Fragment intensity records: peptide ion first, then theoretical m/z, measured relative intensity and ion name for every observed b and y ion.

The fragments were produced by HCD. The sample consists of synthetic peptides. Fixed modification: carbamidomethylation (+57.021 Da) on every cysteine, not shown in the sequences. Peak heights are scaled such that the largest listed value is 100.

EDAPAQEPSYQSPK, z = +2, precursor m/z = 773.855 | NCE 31
<peak mz="147.113" i="5"/> y1;
<peak mz="244.166" i="15"/> y2;
<peak mz="245.077" i="16"/> b2;
<peak mz="316.114" i="6"/> b3;
<peak mz="331.198" i="12"/> y3;
<peak mz="403.706" i="4"/> y7(2+);
<peak mz="459.256" i="7"/> y4;
<peak mz="532.256" i="4"/> y9(2+);
<peak mz="616.301" i="49"/> y11(2+);
<peak mz="622.320" i="4"/> y5;
<peak mz="651.820" i="10"/> y12(2+);
<peak mz="709.352" i="7"/> y6;
<peak mz="806.404" i="100"/> y7;
<peak mz="935.447" i="38"/> y8;
<peak mz="1063.505" i="23"/> y9;
<peak mz="1134.543" i="18"/> y10;
<peak mz="1231.595" i="20"/> y11

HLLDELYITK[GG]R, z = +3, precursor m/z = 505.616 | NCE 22
<peak mz="175.119" i="5"/> y1;
<peak mz="251.150" i="3"/> b2;
<peak mz="259.656" i="6"/> y3(2+);
<peak mz="304.656" i="2"/> b5(2+);
<peak mz="316.198" i="30"/> y4(2+);
<peak mz="361.198" i="6"/> b6(2+);
<peak mz="397.730" i="33"/> y5(2+);
<peak mz="417.257" i="13"/> y2;
<peak mz="442.729" i="14"/> b7(2+);
<peak mz="454.272" i="4"/> y6(2+);
<peak mz="479.261" i="5"/> b4;
<peak mz="499.271" i="6"/> b8(2+);
<peak mz="518.305" i="93"/> y3;
<peak mz="518.793" i="1"/> y7(2+);
<peak mz="549.795" i="4"/> b9(2+);
<peak mz="608.304" i="53"/> b5;
<peak mz="631.389" i="79"/> y4;
<peak mz="632.848" i="2"/> y9(2+);
<peak mz="689.390" i="1"/> y10(2+);
<peak mz="721.388" i="100"/> b6;
<peak mz="794.452" i="40"/> y5;
<peak mz="884.451" i="62"/> b7;
<peak mz="907.536" i="1"/> y6;
<peak mz="997.535" i="5"/> b8

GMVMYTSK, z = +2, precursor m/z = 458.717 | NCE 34
<peak mz="147.113" i="41"/> y1;
<peak mz="189.069" i="77"/> b2;
<peak mz="234.145" i="76"/> y2;
<peak mz="288.138" i="11"/> b3;
<peak mz="335.193" i="82"/> y3;
<peak mz="498.256" i="85"/> y4;
<peak mz="629.296" i="100"/> y5;
<peak mz="728.365" i="69"/> y6

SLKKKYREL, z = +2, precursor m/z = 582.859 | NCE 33
<peak mz="201.123" i="6"/> b2;
<peak mz="329.218" i="3"/> b3;
<peak mz="354.706" i="2"/> y5(2+);
<peak mz="417.246" i="9"/> y3;
<peak mz="418.753" i="5"/> y6(2+);
<peak mz="452.790" i="6"/> b7(2+);
<peak mz="457.313" i="4"/> b4;
<peak mz="482.801" i="63"/> y7(2+);
<peak mz="517.311" i="6"/> b8(2+);
<peak mz="539.343" i="10"/> y8(2+);
<peak mz="580.309" i="31"/> y4;
<peak mz="708.404" i="77"/> y5;
<peak mz="836.499" i="100"/> y6;
<peak mz="964.594" i="31"/> y7

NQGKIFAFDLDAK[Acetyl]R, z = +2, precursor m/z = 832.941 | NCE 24
<peak mz="175.119" i="27"/> y1;
<peak mz="243.109" i="29"/> b2;
<peak mz="300.130" i="9"/> b3;
<peak mz="416.262" i="20"/> y3;
<peak mz="428.225" i="26"/> b4;
<peak mz="531.289" i="4"/> y4;
<peak mz="541.309" i="42"/> b5;
<peak mz="644.373" i="26"/> y5;
<peak mz="683.380" i="10"/> y11(2+);
<peak mz="688.378" i="12"/> b6;
<peak mz="711.891" i="30"/> y12(2+);
<peak mz="759.415" i="33"/> b7;
<peak mz="775.920" i="13"/> y13(2+);
<peak mz="906.483" i="38"/> b8;
<peak mz="977.505" i="46"/> y8;
<peak mz="1021.510" i="14"/> b9;
<peak mz="1124.573" i="100"/> y9;
<peak mz="1134.594" i="26"/> b10;
<peak mz="1237.658" i="66"/> y10;
<peak mz="1249.621" i="12"/> b11;
<peak mz="1365.753" i="9"/> y11;
<peak mz="1422.774" i="19"/> y12;
<peak mz="1490.764" i="7"/> b13

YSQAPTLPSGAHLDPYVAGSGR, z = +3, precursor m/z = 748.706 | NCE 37
<peak mz="175.119" i="4"/> y1;
<peak mz="251.103" i="4"/> b2;
<peak mz="319.172" i="1"/> y3;
<peak mz="376.194" i="5"/> y4;
<peak mz="379.161" i="7"/> b3;
<peak mz="447.231" i="10"/> y5;
<peak mz="450.198" i="14"/> b4;
<peak mz="546.299" i="4"/> y6;
<peak mz="586.296" i="8"/> y11(2+);
<peak mz="650.326" i="4"/> y13(2+);
<peak mz="693.842" i="4"/> y14(2+);
<peak mz="709.363" i="2"/> y7;
<peak mz="742.368" i="33"/> y15(2+);
<peak mz="761.383" i="3"/> b7;
<peak mz="798.910" i="5"/> y16(2+);
<peak mz="806.416" i="100"/> y8;
<peak mz="849.434" i="2"/> y17(2+);
<peak mz="897.960" i="7"/> y18(2+);
<peak mz="921.442" i="17"/> y9;
<peak mz="1034.526" i="11"/> y10;
<peak mz="1171.585" i="9"/> y11;
<peak mz="1242.623" i="2"/> y12;
<peak mz="1299.644" i="2"/> y13;
<peak mz="1386.676" i="3"/> y14;
<peak mz="1483.729" i="14"/> y15

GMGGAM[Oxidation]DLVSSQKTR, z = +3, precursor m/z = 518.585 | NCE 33
<peak mz="175.119" i="15"/> y1;
<peak mz="189.069" i="30"/> b2;
<peak mz="246.091" i="6"/> b3;
<peak mz="276.167" i="13"/> y2;
<peak mz="310.180" i="4"/> y5(2+);
<peak mz="353.696" i="11"/> y6(2+);
<peak mz="403.230" i="9"/> y7(2+);
<peak mz="404.262" i="5"/> y3;
<peak mz="459.772" i="14"/> y8(2+);
<peak mz="517.285" i="25"/> y9(2+);
<peak mz="590.803" i="35"/> y10(2+);
<peak mz="619.352" i="25"/> y5;
<peak mz="626.322" i="17"/> y11(2+);
<peak mz="639.794" i="2"/> b13(2+);
<peak mz="654.832" i="11"/> y12(2+);
<peak mz="683.343" i="93"/> y13(2+);
<peak mz="706.384" i="100"/> y6;
<peak mz="805.453" i="68"/> y7;
<peak mz="918.537" i="17"/> y8;
<peak mz="1033.564" i="25"/> y9;
<peak mz="1180.599" i="2"/> y10